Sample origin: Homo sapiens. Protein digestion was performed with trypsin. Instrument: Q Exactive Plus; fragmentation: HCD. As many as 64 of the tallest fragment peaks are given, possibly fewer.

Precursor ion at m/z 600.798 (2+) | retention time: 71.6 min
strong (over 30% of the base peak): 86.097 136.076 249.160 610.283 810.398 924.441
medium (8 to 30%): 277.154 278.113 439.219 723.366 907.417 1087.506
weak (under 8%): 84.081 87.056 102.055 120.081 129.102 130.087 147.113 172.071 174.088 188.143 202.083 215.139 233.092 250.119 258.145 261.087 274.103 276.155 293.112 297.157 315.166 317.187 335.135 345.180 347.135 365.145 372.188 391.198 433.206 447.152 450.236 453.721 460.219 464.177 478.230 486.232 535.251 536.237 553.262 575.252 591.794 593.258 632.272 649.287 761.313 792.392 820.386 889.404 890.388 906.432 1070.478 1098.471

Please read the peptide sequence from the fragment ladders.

Precursor m/z 600.798 at 2+ works out to 1199.581 Da neutral mass.

y ions: C-terminus first, starting mass water plus a proton (19.018):
y1 147.113: +128.095 = K
y2 276.155: +129.042 = E
y3 439.219: +163.064 = Y
y4 553.262: +114.043 = N
y5 610.283: +57.021 = G
y6 723.366: +113.083 = L/I
y7 810.398: +87.032 = S
y8 924.441: +114.043 = N
y9 1087.506: +163.065 = Y
Subtracting the last y ion from MH+: 113.08 = L/I

We read the b series from the N-terminus, starting from a proton (1.007):
b2 277.154: +276.147 = tentatively L/I + Y, order unknown
b3 391.198: +114.044 = N
b4 478.230: +87.032 = S

matched_peptide = LYNSIGNYEK; calculated_mass = 1199.582 Da. These steps cannot tell L from I.

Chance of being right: 0.99
Fragment assignments: imm. K-NH3 at 84.081, imm. L/I at 86.097, imm. N at 87.056, imm. E at 102.055, y1-H2O at 129.102, y1-NH3 at 130.087, imm. Y at 136.076, y1 at 147.113, internal GN at 172.071, internal NS-CO at 174.088, internal NS at 202.083, a2 at 249.160, internal YN-CO at 250.119, y2-H2O at 258.145, y2 at 276.155, b2 at 277.154, internal YN at 278.113, internal YE at 293.112, internal NSI-H2O at 297.157, internal NSI at 315.166, internal GNY at 335.135, internal YNS-H2O at 347.135, internal YNS at 365.145, internal NSIG at 372.188, b3 at 391.198, y3 at 439.219, a4 at 450.236, y8-H2O(2+) at 453.721, b4-H2O at 460.219, internal GNYE at 464.177, b4 at 478.230, y4-H2O at 535.251, y4-NH3 at 536.237, y4 at 553.262, p-H2O(2+) at 591.794, y5-NH3 at 593.258, y5 at 610.283, y6 at 723.366, y7-H2O at 792.392, y7 at 810.398, y8-H2O at 906.432, y8 at 924.441, y9-NH3 at 1070.478, y9 at 1087.506